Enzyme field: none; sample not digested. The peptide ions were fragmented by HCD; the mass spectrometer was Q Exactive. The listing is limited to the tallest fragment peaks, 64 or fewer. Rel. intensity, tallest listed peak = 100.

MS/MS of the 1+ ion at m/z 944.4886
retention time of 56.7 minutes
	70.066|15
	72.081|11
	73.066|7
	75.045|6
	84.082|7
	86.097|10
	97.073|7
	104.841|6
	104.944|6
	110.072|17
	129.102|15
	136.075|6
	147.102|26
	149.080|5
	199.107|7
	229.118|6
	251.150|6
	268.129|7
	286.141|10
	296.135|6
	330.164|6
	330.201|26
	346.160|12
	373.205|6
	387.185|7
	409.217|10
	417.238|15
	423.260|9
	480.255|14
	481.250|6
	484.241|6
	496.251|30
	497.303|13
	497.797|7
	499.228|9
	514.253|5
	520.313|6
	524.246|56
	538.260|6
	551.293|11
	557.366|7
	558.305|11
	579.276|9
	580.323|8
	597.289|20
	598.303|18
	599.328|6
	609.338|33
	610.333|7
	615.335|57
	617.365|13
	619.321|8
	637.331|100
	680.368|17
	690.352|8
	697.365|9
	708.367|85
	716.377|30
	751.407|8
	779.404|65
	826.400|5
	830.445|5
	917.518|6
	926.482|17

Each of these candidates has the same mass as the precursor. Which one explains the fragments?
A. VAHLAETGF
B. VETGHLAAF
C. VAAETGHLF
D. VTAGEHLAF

Answer: B
b and y ions matched: 2 for A, 9 for B, 1 for C and 2 for D.

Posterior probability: 99%
Peak labels:
m/z 72.081: immonium V
m/z 86.097: immonium L/I
m/z 110.072: immonium H
m/z 229.118: b(2)
m/z 251.150: int. HL
m/z 296.135: int. TGH
m/z 330.164: b(3)
m/z 387.185: b(4)
m/z 409.217: int. TGHL
m/z 496.251: a(5)
m/z 524.246: b(5)
m/z 558.305: y(5)
m/z 609.338: a(6)
m/z 619.321: b(6)-H2O
m/z 637.331: b(6)
m/z 680.368: a(7)
m/z 690.352: b(7)-H2O
m/z 708.367: b(7)
m/z 716.377: y(7)
m/z 751.407: a(8)
m/z 779.404: b(8)
m/z 926.482: p-H2O